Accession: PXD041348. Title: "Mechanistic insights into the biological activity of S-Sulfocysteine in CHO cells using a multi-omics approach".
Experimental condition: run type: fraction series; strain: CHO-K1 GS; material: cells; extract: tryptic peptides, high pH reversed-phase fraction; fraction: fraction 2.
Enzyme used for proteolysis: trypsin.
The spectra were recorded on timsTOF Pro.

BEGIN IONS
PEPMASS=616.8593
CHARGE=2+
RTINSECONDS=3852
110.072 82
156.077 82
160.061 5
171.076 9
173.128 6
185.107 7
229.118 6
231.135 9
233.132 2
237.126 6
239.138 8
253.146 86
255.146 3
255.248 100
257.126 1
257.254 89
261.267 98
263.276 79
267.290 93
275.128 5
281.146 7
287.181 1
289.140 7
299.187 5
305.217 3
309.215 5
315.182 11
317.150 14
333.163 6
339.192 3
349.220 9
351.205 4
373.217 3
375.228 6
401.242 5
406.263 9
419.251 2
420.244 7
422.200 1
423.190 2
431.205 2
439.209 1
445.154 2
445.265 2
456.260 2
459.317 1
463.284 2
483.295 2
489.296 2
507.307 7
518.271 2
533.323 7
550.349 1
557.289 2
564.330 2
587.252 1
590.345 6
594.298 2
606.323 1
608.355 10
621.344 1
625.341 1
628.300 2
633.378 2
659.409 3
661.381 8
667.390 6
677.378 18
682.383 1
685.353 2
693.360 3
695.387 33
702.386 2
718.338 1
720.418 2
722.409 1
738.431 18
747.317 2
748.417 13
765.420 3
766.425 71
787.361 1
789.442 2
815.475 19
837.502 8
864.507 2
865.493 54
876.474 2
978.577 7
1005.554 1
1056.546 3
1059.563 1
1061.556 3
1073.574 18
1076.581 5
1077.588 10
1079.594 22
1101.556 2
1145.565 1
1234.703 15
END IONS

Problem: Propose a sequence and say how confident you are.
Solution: [TMTpro]-TTTSAVIVH [99%]

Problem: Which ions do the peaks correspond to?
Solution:
- 156.08: y1
- 255.15: y2
- 406.26: b1
- 507.31: b2
- 608.36: b3
- 695.39: b4
- 766.43: b5
- 865.49: b6
- 978.58: b7
- 489.30: b2-H2O
- 590.35: b3-H2O
- 677.38: b4-H2O
- 748.42: b5-H2O
- 667.39: a4
- 738.43: a5
- 837.50: a6
- 110.07: imm H

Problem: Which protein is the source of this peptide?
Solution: Liver carboxylesterase 1-like protein (H671_3g9583, A0A061IFE2), residues 703 to 711; number of other genes with the same peptide: 5.

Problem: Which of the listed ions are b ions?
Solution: b1, b2, b3, b4, b5, b6 and b7.

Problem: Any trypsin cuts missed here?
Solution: Missed cleavages: none.

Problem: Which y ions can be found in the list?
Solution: y1 and y2.